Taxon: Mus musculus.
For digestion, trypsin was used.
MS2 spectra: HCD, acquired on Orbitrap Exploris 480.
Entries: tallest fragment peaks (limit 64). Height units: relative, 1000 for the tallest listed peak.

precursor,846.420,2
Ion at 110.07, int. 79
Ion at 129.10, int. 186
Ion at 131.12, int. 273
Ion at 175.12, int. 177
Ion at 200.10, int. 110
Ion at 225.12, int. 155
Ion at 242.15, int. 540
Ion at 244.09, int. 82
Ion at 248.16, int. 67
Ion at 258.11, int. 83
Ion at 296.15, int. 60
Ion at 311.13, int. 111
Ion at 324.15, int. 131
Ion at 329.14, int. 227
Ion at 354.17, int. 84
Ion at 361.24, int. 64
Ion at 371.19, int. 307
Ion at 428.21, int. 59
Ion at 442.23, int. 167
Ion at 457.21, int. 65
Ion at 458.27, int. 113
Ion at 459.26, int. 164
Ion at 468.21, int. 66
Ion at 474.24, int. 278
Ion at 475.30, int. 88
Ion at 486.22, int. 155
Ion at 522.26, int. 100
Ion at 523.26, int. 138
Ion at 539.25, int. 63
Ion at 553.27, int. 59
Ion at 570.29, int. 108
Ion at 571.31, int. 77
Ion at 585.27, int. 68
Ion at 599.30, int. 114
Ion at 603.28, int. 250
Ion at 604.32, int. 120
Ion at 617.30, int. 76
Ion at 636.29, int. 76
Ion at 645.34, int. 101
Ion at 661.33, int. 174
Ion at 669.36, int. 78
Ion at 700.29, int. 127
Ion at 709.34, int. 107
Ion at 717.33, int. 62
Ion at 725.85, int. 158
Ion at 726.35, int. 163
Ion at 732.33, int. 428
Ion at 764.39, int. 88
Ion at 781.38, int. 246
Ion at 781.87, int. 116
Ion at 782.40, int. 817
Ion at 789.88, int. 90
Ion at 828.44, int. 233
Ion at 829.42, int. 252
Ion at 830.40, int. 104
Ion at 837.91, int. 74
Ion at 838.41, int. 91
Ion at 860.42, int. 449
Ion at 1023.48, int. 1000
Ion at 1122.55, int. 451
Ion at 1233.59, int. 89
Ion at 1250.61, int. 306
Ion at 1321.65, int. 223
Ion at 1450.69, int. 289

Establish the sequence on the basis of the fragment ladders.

Precursor m/z 846.420 at 2+ works out to 1690.825 Da neutral mass.

y ions: C-terminus first, starting mass water plus a proton (19.018):
y1 175.12: +156.10 = R
y? 474.24: +299.12 = a gap, left open
y? 603.28: +129.04 = E
y? 732.33: +129.05 = E
y? 860.42: +128.09 = K
y? 1023.48: +163.06 = Y
y? 1122.55: +99.07 = V
y? 1250.61: +128.06 = Q
y? 1321.65: +71.04 = A
y? 1450.69: +129.04 = E
Last y ion to whole peptide (MH+): 241.14 = a mass that would fit L/I + Q

b ions in order from the N-terminus, measured from a proton (1.007):
b2 242.15: +241.14 = a mass that would fit L/I + Q
b3 371.19: +129.04 = E
b4 442.23: +71.04 = A
b5 570.29: +128.06 = Q
b6 669.36: +99.07 = V

Putting the steps together: (241.14 Da)EAQVYKEE(299.12 Da)R. This is not a full sequence.

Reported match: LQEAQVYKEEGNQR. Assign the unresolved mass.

241.14 Da is LQ, whose residues add up to 241.143.
299.12 Da is GNQ, whose residues add up to 299.123.
Total: 1690.827 Da calculated, 1690.825 Da from the precursor.

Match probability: 99%
Fragment assignments:
y8: 1023.48
b2: 242.15
y9: 1122.55
y7: 860.42
y6: 732.33
b3: 371.19
y10: 1250.61
y12: 1450.69
y4: 474.24
y5: 603.28
QEA internal: 329.14
y11: 1321.65
y1: 175.12
y11^2: 661.33
b4: 442.23
y12^2 iso1: 726.35
y12^2: 725.85
b2-NH3: 225.12
QEA-H2O internal: 311.13
AQ internal: 200.10
b5: 570.29
p-NH3^2 iso1: 838.41
y13^2: 789.88
y10-NH3: 1233.59
b3-NH3: 354.17
QE internal: 258.11
b6: 669.36
y10-NH3^2: 617.30
p-NH3^2: 837.91
y5-H2O: 585.27
y12-NH3^2: 717.33
b5-NH3: 553.27